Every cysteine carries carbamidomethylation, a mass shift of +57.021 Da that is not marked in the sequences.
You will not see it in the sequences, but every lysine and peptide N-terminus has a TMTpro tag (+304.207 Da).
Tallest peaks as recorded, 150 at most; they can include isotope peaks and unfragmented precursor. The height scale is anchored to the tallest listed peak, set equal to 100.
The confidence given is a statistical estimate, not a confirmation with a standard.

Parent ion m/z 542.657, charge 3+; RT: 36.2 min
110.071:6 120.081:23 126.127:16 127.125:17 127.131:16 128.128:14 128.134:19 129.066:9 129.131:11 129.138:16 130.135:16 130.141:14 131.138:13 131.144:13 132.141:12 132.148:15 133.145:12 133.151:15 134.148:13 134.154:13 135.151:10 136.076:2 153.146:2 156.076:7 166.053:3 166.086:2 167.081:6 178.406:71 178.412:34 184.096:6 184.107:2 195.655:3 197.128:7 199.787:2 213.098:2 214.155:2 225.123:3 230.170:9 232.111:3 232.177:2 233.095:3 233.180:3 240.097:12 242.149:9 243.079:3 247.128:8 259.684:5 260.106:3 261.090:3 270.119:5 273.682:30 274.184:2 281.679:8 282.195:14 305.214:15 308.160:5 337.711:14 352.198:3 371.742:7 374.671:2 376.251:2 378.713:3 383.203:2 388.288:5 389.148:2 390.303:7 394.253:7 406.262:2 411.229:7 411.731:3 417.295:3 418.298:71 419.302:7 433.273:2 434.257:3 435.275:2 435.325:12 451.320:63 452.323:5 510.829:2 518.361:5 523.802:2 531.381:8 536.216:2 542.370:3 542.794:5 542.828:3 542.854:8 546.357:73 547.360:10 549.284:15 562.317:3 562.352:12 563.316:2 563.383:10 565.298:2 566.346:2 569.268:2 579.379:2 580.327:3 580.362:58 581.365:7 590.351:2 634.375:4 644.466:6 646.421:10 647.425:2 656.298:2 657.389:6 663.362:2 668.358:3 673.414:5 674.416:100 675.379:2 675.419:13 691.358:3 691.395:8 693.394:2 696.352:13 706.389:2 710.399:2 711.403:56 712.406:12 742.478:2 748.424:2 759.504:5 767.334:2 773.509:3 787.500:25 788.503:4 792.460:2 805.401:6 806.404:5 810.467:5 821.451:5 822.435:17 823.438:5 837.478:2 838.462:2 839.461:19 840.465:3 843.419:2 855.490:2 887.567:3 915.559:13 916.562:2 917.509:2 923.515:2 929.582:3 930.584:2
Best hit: LQQLQMEK (99%)
PTMs: only the fixed ones
Calculated mass: 1624.9468 Da
Matched intensity: 64%
Bonds covered: 7 of 7
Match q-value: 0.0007
Taxon: Homo sapiens
Observed mass: 1624.949 Da
Identified fragments: 674.416 -> b3+, 546.357 -> b2+, 418.298 -> b1+, 451.320 -> y1+, 580.362 -> y2+, 711.403 -> y3+, 787.500 -> b4+, 128.134 -> reporter ion, 839.461 -> y4+, 127.125 -> reporter ion, 822.435 -> y4-NH3+, 130.135 -> reporter ion, 127.131 -> reporter ion, 129.138 -> reporter ion, 126.127 -> reporter ion, 132.148 -> reporter ion, 305.214 -> whole tag, 133.151 -> reporter ion, 130.141 -> reporter ion, 128.128 -> reporter ion, 675.419 -> b3+ iso1, 131.138 -> reporter ion, 915.559 -> b5+, 134.154 -> reporter ion, 131.144 -> reporter ion, 134.148 -> reporter ion, 562.352 -> y2-H2O+, 132.141 -> reporter ion, 712.406 -> y3+ iso1, 133.145 -> reporter ion, 129.131 -> reporter ion, 646.421 -> a3+, 547.360 -> b2+ iso1, 135.151 -> reporter ion, 242.149 -> int. QL, 281.679 -> y2-H2O++, 411.229 -> y4-H2O++, 581.365 -> y2+ iso1, 419.302 -> b1+ iso1, 390.303 -> a1+, 657.389 -> b3-NH3+, 518.361 -> a2+, 759.504 -> a4+, 452.323 -> y1+ iso1, 821.451 -> y4-H2O+, 823.438 -> y4-NH3+ iso1, 788.503 -> b4+ iso1, 261.090 -> int. ME, 232.111 -> int. QM-CO, 840.465 -> y4+ iso1, 260.106 -> int. QM, 243.079 -> int. ME-H2O, 411.731 -> y4-H2O++ iso1, 887.567 -> a5+, 233.095 -> int. ME-CO, 647.425 -> a3+ iso1, 916.562 -> b5+ iso1, 214.155 -> int. QL-CO, 389.148 -> int. QME, 693.394 -> y3-H2O+

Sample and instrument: In terms of species, the sample is from Homo sapiens. Conditions of this sample: strain: HCT116; material: cell lysate; extract: soluble fraction after 48-58 °C heat gradient; multiplexed treatments: water control, O-acetyl-ADP-ribose, ADP-ribose, nicotinamide, NAD, AMP (1 mM each). Proteolytic enzyme: trypsin. The peptide ions were fragmented by HCD; the mass spectrometer was Orbitrap Fusion Lumos.